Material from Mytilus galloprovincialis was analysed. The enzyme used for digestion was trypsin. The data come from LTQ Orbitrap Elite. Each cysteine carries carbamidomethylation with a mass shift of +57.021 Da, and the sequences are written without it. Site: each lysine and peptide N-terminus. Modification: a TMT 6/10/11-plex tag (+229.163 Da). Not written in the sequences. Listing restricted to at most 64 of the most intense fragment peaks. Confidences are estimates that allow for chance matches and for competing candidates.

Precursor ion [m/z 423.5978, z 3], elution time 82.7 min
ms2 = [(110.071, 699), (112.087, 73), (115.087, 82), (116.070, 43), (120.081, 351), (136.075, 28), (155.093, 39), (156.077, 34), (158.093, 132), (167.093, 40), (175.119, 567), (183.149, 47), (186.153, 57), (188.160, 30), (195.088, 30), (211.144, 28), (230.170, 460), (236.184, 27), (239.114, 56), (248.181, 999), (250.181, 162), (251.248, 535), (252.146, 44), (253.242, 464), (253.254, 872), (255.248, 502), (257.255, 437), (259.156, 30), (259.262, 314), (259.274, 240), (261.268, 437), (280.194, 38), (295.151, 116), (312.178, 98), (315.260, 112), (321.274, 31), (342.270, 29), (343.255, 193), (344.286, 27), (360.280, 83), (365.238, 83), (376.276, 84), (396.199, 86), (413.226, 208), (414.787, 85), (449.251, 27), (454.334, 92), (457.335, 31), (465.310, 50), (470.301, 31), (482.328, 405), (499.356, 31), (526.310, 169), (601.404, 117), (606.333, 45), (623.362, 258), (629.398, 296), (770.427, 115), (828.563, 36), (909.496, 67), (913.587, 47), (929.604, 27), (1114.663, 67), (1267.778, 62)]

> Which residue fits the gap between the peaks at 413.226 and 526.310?
The spacing comes out at 113.084. That corresponds to leucine or isoleucine (L/I), residue mass 113.084.

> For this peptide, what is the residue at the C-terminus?
R, that is, arginine.

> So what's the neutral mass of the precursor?
The calculation (m/z − 1.00728) × 3 returns 1267.772 Da.

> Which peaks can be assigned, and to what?
y1 +R: 175.119
y2 +H: 312.178
y3 +T: 413.226
y4 +L: 526.310
y5 +P: 623.362
y6 +F: 770.427
b1 +I: 343.255
b2 +R: 499.356
b2++: 250.181
y1-NH3: 158.093
y2-NH3: 295.151
y3-NH3: 396.199
y5-NH3: 606.333
b2-NH3: 482.328
b3-NH3: 629.398
b6-H2O++: 470.301
a1: 315.260
internal-PLTH: 449.251
immonium H: 110.071
immonium R-NH3: 112.087
immonium F: 120.081
cleaved tag: 230.170

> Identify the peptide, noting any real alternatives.
IRFPLTHR
Estimated confidence: 0.90
Not ruled out: nothing close

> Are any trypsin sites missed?
1 skipped, after R2.

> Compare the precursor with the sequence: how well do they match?
The theoretical m/z is 423.5978, which gives an error of 0.0 ppm.

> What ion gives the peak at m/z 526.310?
m/z 526.310, ion y4, the last 4 residues (LTHR), charge 1+.